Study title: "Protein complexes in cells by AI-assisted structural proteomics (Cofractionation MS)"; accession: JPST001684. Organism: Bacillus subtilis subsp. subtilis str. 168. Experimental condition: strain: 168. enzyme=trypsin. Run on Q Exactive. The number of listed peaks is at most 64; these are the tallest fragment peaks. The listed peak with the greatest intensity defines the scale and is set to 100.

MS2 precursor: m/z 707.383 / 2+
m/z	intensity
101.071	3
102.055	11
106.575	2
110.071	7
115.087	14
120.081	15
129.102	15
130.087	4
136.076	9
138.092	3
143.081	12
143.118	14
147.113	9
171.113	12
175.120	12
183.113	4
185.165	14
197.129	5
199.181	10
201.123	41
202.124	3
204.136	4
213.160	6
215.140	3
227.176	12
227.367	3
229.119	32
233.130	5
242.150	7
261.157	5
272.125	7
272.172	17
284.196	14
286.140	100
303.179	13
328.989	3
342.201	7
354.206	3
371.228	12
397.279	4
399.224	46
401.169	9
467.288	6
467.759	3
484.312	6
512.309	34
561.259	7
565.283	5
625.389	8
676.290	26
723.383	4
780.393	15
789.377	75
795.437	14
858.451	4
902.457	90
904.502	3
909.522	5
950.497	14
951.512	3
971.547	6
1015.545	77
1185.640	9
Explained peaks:
b3	286.140
y7	902.457
y8	1015.545
y6	789.377
b4	399.224
a2	201.123
b5	512.309
b2	229.119
y5	676.290
int. LGL	284.196
int. LG-CO	143.118
y2	303.179
a4	371.228
int. LL	227.176
y1	175.120
int. LG	171.113
immonium E	102.055
int. LL-CO	199.181
y10	1185.640
b6	625.389
int. IID	342.201
y4	561.259
a5	484.312
int. LGLL	397.279
immonium Q	101.071
Ranked matches:
#1 DLGLLIIDEEQR	99%
Elemental formula: C61H104N16O22
Theoretical neutral mass: 1412.7511 Da
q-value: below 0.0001
Protein match: Transcription-repair-coupling factor (mfd, P37474)
Position in protein: 745-756
Neutral mass: 1412.751 Da
Stretches of unproven order: D1-L2